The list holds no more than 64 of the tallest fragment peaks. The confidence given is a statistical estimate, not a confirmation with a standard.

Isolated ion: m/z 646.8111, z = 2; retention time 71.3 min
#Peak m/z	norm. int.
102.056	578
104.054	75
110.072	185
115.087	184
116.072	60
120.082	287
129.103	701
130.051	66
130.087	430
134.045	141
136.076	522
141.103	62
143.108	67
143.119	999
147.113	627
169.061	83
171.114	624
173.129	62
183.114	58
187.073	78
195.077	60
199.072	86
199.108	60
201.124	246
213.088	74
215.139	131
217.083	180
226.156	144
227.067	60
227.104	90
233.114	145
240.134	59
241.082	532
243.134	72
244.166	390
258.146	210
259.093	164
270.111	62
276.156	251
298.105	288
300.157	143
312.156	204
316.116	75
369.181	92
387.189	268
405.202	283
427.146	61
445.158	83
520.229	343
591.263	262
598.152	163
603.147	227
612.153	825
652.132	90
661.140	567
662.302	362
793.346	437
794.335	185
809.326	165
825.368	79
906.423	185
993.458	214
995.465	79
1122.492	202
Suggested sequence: AVESLMAAN[Deamidated]EEK (99%)
PTMs: deamidation on N9
Chemical formula: C53H89N13O22S
Share of listed intensity explained: 62%
Backbone bonds with an ion: 10 of 11
Protein's organism: Homo sapiens
Measured neutral mass: 1291.608 Da
Stretches of unproven order: A1-V2
What each peak is: y1 +K at 147.113, y2 +E at 276.156, y3 +E at 405.202, y4 +N[Deamidated] at 520.229, y5 +A at 591.263, y6 +A at 662.302, y7 +M at 793.346, y8 +L at 906.423, y9 +S at 993.458, y10 +E at 1122.492, b2 +AV at 171.114, b3 +E at 300.157, b4 +S at 387.189, y1-H2O at 129.103, y1-NH3 at 130.087, y2-H2O at 258.146, b4-H2O at 369.181, a2 at 143.119, internal SL-CO at 173.129, internal SL-H2O at 183.114, internal AN[Deamidated] at 187.073, internal ES-H2O at 199.072, internal SL at 201.124, internal ES at 217.083, internal EE-H2O at 241.082, internal EE at 259.093, internal AN[Deamidated]E-H2O at 298.105, internal AN[Deamidated]E at 316.116, internal AN[Deamidated]EE at 445.158, Imm-E at 102.056, Imm-M at 104.054

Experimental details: The sample derives from Homo sapiens. The sample: method: Q Exactive, LC-MS/MS. Enzyme: trypsin. The experiment used HCD for fragmentation.